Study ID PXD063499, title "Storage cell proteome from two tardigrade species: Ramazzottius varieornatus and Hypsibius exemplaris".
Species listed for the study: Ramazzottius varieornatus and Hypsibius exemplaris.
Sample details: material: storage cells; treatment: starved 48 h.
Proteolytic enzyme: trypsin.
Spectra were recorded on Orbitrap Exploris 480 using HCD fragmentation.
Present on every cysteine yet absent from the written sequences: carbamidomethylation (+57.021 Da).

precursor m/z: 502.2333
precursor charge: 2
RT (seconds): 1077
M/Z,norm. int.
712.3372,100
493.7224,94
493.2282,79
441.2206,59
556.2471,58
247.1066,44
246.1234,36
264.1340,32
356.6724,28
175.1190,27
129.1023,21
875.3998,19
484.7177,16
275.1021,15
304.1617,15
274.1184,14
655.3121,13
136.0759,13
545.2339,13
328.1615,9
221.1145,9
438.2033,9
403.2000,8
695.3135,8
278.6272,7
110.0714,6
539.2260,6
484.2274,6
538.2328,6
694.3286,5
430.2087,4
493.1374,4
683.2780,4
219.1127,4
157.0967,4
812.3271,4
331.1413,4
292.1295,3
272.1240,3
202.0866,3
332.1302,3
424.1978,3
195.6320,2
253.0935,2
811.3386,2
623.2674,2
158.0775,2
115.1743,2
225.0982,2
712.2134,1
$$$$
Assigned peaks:
y1	175.12
y2	304.16
y3	441.22
y4	556.25
y4++	278.63
y5	655.31
y5++	328.16
y6	712.34
y6++	356.67
y7	875.40
y7++	438.20
b2	292.13
y3-NH3	424.20
y4-H2O	538.23
y4-NH3	539.23
y6-H2O	694.33
y6-NH3	695.31
b2-H2O	274.12
b2-NH3	275.10
b3-H2O	331.14
b4-H2O	430.21
b5-H2O	545.23
b6-NH3	683.28
b7-H2O	811.34
b7-NH3	812.33
a2	264.13
parent-H2O++	493.23
parent-NH3++	493.72
internal GV-CO	129.10
internal GV	157.10
internal DH-CO	225.10
internal DH	253.09
internal GVD	272.12
imm H	110.07
imm Y	136.08
Peptide: QYGVDHER, probability 99%
Molecular formula: C42H62N14O15 | Calculated monoisotopic mass: 1002.4519 Da | Precursor error: +0.1 ppm | Explained intensity: 83% | Bonds covered: 7 of 7 | Protein: Uncharacterized protein (RvY_01002-1, A0A1D1UES0) | Protein positions: 897-904 | Taxon: Ramazzottius varieornatus | Neutral mass: 1002.452 Da